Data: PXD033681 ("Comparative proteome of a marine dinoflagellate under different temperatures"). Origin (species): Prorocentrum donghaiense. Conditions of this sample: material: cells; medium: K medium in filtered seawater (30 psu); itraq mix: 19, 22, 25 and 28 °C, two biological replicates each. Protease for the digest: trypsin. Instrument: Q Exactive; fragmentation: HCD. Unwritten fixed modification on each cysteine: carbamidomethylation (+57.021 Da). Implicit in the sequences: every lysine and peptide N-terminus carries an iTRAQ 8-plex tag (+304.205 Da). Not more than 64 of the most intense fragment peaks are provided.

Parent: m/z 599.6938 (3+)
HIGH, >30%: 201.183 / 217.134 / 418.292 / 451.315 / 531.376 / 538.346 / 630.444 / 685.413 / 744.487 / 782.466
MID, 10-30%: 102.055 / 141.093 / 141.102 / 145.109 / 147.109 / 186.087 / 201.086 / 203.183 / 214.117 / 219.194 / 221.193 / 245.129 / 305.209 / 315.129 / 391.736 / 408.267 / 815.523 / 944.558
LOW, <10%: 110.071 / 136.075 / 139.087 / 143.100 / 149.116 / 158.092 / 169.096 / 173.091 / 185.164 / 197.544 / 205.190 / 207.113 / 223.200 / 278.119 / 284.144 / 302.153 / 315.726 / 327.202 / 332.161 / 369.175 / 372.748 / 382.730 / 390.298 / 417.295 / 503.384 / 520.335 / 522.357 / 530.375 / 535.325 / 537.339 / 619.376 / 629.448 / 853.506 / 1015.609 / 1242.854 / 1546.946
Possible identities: {"ILVNAEAPFSK": 0.99}
Modified residues: only the fixed ones
Calculated monoisotopic mass: 1796.0657 Da
Precursor error: -3.4 ppm
Backbone bonds with an ion: 10 of 10
Protein: Large ribosomal subunit protein eL22 (PCOR1329_LOCUS67024, A0ABN9WJR8)
Location: 69-79
Residues whose order the peaks leave open: none
Marked peaks: 418.292 [b1] | 531.376 [b2] | 538.346 [y2] | 217.134 [int. PF-CO] | 782.466 [y4] | 744.487 [b4] | 630.444 [b3] | 685.413 [y3] | 451.315 [y1] | 944.558 [b6] | 815.523 [b5] | 305.209 [intact tag] | 102.055 [Imm-E] | 245.129 [int. PF] | 214.117 [int. VN] | 391.736 [y4^2] | 201.086 [int. AE] | 186.087 [int. NA] | 315.129 [int. NAE] | 141.102 [int. AP-CO] | 1015.609 [b7] | 327.202 [int. LVN] | 390.298 [a1] | 382.730 [y4-H2O^2] | 169.096 [int. AP] | 853.506 [y5] | 158.092 [int. NA-CO] | 369.175 [int. AEAP] | 503.384 [a2] | 520.335 [y2-H2O] | 173.091 [int. AE-CO]